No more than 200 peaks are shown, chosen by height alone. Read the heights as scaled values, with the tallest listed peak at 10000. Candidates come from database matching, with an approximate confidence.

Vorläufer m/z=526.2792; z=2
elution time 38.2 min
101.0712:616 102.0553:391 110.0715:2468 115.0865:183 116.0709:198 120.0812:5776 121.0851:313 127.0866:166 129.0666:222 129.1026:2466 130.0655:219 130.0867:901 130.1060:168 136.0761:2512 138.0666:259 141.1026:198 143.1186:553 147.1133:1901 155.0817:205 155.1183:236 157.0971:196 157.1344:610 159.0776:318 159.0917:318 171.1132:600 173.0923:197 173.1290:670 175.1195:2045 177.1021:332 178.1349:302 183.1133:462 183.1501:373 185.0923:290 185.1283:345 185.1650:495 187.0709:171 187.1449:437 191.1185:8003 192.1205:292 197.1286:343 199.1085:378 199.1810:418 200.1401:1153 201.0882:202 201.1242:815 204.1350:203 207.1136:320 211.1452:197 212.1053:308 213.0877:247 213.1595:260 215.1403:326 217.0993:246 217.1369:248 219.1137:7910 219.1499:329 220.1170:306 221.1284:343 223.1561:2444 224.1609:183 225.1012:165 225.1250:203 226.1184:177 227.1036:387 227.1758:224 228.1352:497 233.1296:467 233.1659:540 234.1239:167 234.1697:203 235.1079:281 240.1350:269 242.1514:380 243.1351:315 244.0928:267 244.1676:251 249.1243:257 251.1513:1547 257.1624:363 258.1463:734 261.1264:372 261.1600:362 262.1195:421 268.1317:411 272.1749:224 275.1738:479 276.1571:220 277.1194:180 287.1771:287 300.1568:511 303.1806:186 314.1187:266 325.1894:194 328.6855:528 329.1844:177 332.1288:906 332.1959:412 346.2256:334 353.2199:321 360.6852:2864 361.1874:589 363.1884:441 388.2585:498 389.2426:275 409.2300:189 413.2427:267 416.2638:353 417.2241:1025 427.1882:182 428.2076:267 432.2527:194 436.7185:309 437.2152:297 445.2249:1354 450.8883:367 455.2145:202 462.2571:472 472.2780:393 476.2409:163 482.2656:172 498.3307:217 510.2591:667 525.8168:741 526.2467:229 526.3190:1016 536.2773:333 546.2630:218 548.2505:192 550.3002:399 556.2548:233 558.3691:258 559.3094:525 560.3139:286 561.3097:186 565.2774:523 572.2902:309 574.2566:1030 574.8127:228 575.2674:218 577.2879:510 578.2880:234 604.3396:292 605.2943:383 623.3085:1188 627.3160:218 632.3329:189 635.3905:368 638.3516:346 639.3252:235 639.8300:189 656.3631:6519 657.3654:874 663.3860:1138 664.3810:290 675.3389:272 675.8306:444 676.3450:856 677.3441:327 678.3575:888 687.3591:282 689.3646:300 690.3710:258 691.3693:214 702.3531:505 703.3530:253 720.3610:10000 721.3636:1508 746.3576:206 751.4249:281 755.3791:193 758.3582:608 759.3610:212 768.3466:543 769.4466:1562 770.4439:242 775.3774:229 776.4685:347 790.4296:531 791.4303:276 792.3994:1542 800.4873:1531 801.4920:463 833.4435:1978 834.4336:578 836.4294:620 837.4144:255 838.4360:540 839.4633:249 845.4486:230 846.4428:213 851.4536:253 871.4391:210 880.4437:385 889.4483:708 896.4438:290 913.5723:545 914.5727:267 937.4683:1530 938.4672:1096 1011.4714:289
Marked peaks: 102.0553 = imm. E; 120.0812 = imm. F; 121.0851 = imm. F 13C; 129.1026 = y1-H2O+; 130.0867 = y1-NH3+; 130.1060 = y1-H2O+ 13C; 147.1133 = y1+; 157.0971 = PS-CO internal; 183.1501 = LP-CO internal; 185.0923 = PS internal; 191.1185 = a2+; 192.1205 = a2+ 13C; 211.1452 = LP internal; 215.1403 = LE-CO internal; 219.1137 = b2+; 220.1170 = b2+ 13C; 225.1250 = LE-H2O internal; 233.1659 = FL-CO internal; 234.1697 = FL-CO internal 13C; 243.1351 = LE internal; 258.1463 = y2-H2O+; 261.1264 = M(ox)L internal; 261.1600 = FL internal; 276.1571 = y2+; 314.1187 = PSM(ox)-H2O internal; 328.6855 = y6-CH4SO++; 329.1844 = y6-CH4SO++ 13C; 332.1288 = PSM(ox) internal; 332.1959 = b3+; 360.6852 = y6++; 361.1874 = y6++ 13C; 389.2426 = y3+; 417.2241 = y7++; 472.2780 = y4-CH4SO+; 536.2773 = y4+; 559.3094 = y5-CH4SO+; 560.3139 = y5-CH4SO+ 13C; 574.2566 = PSM(ox)LE internal; 605.2943 = y5-H2O+; 623.3085 = y5+; 656.3631 = y6-CH4SO+; 657.3654 = y6-CH4SO+ 13C; 702.3531 = y6-H2O+; 703.3530 = y6-H2O+ 13C; 720.3610 = y6+; 721.3636 = y6+ 13C; 769.4466 = y7-CH4SO+; 770.4439 = y7-CH4SO+ 13C; 833.4435 = y7+
Assignment: AFLPSM(ox)LEK 95%
Elemental formula: C48H78N10O14S
Mass error: +1.8 ppm
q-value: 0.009
Neutral mass: 1050.544 Da
Residues whose order the peaks leave open: A1-F2

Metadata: Recorded for this sample: organism: Pseudodiploria clivosa; material: coral nubbin (tissue with skeleton). Cleavage enzyme: trypsin. Acquisition was done on Orbitrap Fusion Lumos.